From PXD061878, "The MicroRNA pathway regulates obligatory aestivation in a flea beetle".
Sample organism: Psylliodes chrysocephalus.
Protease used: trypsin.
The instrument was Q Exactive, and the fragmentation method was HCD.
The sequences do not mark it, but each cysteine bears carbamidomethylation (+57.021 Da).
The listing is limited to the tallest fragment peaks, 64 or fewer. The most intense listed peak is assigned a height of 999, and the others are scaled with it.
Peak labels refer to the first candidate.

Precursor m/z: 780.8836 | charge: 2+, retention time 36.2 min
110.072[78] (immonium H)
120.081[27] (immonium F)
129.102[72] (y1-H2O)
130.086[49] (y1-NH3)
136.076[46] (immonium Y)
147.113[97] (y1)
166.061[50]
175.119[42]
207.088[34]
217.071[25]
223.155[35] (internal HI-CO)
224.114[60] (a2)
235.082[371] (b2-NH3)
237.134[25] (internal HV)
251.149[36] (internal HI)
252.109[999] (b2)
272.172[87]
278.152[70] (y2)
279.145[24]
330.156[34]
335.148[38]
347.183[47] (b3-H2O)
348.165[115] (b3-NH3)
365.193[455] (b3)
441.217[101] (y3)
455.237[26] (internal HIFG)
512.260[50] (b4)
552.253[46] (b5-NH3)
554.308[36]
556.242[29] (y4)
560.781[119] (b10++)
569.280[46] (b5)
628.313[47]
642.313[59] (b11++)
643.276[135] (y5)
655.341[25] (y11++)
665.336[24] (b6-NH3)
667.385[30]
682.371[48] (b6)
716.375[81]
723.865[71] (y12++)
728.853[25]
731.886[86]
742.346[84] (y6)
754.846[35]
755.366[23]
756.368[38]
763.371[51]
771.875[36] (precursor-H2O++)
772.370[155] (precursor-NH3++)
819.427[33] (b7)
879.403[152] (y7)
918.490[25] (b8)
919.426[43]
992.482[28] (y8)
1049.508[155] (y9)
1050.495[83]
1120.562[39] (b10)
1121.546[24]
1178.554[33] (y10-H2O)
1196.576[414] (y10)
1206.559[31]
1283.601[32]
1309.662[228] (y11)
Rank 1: NHIFGIHVSDYMK 99%
Mods: none | Chemical formula: C71H105N19O19S | Share of listed intensity explained: 83% | Cleavages seen: 12 of 12 | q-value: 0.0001 | From protein: Large ribosomal subunit protein uL18 (PSYICH_LOCUS7835, A0A9P0G8F7) | Location: 197-209 | Taxon: Psylliodes chrysocephalus | Precursor neutral mass: 1559.753 Da